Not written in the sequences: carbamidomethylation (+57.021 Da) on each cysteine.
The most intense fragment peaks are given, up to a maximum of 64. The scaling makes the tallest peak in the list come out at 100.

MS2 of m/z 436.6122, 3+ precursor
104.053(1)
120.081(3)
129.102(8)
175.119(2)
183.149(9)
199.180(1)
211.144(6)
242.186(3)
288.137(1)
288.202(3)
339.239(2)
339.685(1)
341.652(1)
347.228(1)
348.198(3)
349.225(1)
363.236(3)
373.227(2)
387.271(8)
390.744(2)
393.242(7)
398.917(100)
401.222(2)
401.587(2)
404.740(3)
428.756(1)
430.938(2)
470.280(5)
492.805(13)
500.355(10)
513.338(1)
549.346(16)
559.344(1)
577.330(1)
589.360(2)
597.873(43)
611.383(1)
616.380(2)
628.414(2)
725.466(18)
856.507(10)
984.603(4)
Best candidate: LPIKMPQLVLR
ID confidence: 99%
Alternatives: none in contention
PTMs: none | Molecular formula: C61H110N16O13S | Measured neutral mass: 1306.815 Da
Fragment ions: 398.92 y10 3+; 597.87 y10 2+; 725.47 y6; 549.35 y9 2+; 492.81 y8 2+; 500.36 y4; 856.51 y7; 183.15 a2; 387.27 y3; 211.14 b2; 470.28 internal PIKM; 984.60 y8; 363.24 y6 2+; 404.74 b7 2+; 242.19 internal IK; 288.20 y2; 339.24 internal PIK; 589.36 y10-NH3 2+; 373.23 internal IKM; 628.41 y5; 430.94 p-NH3 3+; 175.12 y1; 428.76 y7 2+; 104.05 immonium M; 611.38 y5-NH3

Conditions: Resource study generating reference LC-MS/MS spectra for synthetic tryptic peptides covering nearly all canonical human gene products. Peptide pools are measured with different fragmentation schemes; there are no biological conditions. Conditions of this sample: run type: standard. Fragmented by HCD. No biological sample was used; the peptides were synthesised.